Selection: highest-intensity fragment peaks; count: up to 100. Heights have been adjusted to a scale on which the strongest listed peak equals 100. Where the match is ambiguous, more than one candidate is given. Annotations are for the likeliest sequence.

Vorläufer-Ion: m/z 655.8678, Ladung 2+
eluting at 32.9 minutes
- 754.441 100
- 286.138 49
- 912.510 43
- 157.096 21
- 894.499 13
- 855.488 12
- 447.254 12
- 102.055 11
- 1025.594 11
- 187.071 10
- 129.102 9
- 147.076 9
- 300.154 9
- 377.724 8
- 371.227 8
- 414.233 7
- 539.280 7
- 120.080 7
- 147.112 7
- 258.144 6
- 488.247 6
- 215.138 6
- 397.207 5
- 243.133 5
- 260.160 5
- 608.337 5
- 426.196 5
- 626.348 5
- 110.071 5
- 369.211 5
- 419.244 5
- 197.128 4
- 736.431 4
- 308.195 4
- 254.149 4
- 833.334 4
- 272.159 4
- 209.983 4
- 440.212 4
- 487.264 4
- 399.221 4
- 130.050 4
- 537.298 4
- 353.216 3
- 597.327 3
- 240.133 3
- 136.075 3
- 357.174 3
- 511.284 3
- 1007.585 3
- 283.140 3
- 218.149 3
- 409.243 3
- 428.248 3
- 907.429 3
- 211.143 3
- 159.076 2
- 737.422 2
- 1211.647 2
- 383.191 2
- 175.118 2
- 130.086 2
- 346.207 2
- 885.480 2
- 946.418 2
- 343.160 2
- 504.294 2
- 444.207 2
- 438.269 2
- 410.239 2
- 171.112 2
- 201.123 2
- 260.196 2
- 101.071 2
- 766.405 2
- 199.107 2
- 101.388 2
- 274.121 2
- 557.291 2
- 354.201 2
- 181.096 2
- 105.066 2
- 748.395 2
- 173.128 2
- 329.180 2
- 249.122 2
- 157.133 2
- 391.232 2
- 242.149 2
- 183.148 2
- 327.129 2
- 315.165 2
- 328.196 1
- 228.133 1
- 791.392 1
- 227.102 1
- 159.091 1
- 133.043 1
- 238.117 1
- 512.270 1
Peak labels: 147.11 y1+; 218.15 y2+; 346.21 y3+; 447.25 y4+; 754.44 y7+; 377.72 y7++; 855.49 y8+; 428.25 y8++; 912.51 y9+; 1025.59 y10+; 1211.65 y12+; 157.10 b2+; 286.14 b3+; 399.22 b4+; 557.29 b6+; 130.09 y1-NH3+; 201.12 y2-NH3+; 328.20 y3-H2O+; 329.18 y3-NH3+; 736.43 y7-H2O+; 737.42 y7-NH3+; 369.21 y7-NH3++; 419.24 y8-H2O++; 894.50 y9-H2O+; 1007.59 y10-H2O+; 504.29 y10-H2O++; 597.33 y12-H2O++; 539.28 b6-H2O+; 129.10 a2+; 258.14 a3+; 371.23 a4+; 159.08 GT internal; 171.11 IG internal; 181.10 TP-H2O internal; 183.15 PI-CO internal; 187.07 GE internal; 197.13 IT-H2O internal; 199.11 TP internal; 211.14 PI internal; 215.14 IT internal; 243.13 EI internal; 254.15 IGT-H2O internal; 272.16 IGT internal; 300.15 GEI internal; 308.20 PPI internal; 357.17 GEIG internal; 409.24 TPPI internal; 414.23 ITQA internal; 511.28 PITQA internal; 537.30 PPITQ internal; 608.34 PPITQA internal; 101.07 immonium Q; 102.06 immonium E
Proposed sequence: VGEIGTPPITQAK (prob. 55%); IGDIGTPPITQAK (prob. 45%)
Different peptides fit this precursor.
Precursor neutral mass: 1309.721 Da

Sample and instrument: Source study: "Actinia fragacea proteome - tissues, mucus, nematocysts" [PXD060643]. The analysed material came from Actinia fragacea. Recorded for this sample: extract: SDT buffer protein extract, trypsin digest. Protein digestion was performed with trypsin. Instrument = Q Exactive HF; fragmentation = HCD.